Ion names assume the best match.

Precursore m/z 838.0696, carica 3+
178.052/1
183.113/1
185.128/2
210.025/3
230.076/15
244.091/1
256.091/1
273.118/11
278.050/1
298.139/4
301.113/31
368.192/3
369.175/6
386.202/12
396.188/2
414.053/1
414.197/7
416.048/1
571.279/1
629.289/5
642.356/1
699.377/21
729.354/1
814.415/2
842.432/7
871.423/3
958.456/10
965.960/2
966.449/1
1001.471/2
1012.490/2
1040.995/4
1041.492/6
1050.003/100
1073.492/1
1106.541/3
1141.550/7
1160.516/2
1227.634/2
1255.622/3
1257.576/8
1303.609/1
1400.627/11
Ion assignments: 185.128 -> int AI; 230.076 -> b3; 244.091 -> int GDA; 273.118 -> a4; 301.113 -> b4; 386.202 -> a5; 396.188 -> b5-H2O; 414.197 -> b5; 629.289 -> y13++; 642.356 -> y6; 699.377 -> y7; 871.423 -> y9; 958.456 -> y10; 965.960 -> y19++; 1001.471 -> y20++; 1040.995 -> y21-H2O++; 1041.492 -> b11; 1050.003 -> y21++; 1073.492 -> y11; 1106.541 -> y22++; 1160.516 -> y12; 1227.634 -> a13; 1255.622 -> b13; 1257.576 -> y13
First choice: GGDAIPASSRETLPSDSGDGPARLEG
Chance of being right: 99%
Mods: none
Formula: C102H166N32O42
Calculated mass: 2511.1837 Da
Error: +1.3 ppm
Explained intensity: 81%
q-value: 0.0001
Species: Trypanosoma cruzi
Precursor neutral mass: 2511.187 Da
Residues the ladder does not order: G1-D3, S8-E11, T12-L13, G18-D19, P21-G26

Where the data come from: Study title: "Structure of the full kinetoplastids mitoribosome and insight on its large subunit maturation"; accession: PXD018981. Organisms in this study: Leishmania tarentolae and Trypanosoma cruzi cruzi. Proteolytic enzyme: trypsin. Measured on Q Exactive.